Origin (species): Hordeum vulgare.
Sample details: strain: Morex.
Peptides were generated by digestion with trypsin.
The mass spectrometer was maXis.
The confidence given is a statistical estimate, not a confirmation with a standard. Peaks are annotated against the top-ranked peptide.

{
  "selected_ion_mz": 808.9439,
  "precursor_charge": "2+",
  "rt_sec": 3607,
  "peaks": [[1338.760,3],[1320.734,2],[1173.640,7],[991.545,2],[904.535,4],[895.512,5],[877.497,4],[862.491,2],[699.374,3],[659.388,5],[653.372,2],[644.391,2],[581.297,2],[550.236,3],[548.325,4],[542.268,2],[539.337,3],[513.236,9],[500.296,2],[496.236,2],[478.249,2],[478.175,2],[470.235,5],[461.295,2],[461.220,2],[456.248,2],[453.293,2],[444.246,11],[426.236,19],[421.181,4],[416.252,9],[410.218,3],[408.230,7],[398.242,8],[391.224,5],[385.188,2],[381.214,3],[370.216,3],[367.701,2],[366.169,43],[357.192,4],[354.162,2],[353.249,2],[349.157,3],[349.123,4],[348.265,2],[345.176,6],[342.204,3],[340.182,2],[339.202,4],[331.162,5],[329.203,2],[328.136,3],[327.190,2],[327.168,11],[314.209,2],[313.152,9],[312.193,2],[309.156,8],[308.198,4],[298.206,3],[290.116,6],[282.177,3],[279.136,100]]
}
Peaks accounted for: y2 = 279.136, y3 = 366.169, y4 = 513.236, y10 = 1173.640, b4 = 345.176, b5 = 444.246, b9 = 904.535, b10 = 991.545, b13 = 1338.760, b4-H2O = 327.168, b5-H2O = 426.236, b13-H2O = 1320.734, a5 = 416.252, internal LSI = 314.209, internal PIHLS = 548.325
Best hit: GISSVPIHLSIFSPY
ID confidence: 0.99
PTMs: none | Calculated monoisotopic mass: 1615.8610 Da | Precursor error: +7.6 ppm | Intensity explained: 58% | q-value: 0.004 | Source protein: Dynamin-related protein 5A (LOC123449719, A0A8I6X6U8) | Residues: 119-133 | Species: Hordeum vulgare | Neutral mass: 1615.873 Da | Cleavage: one end was not made by the enzyme | Order taken from the database: G1-S4, P6-L9, P14-Y15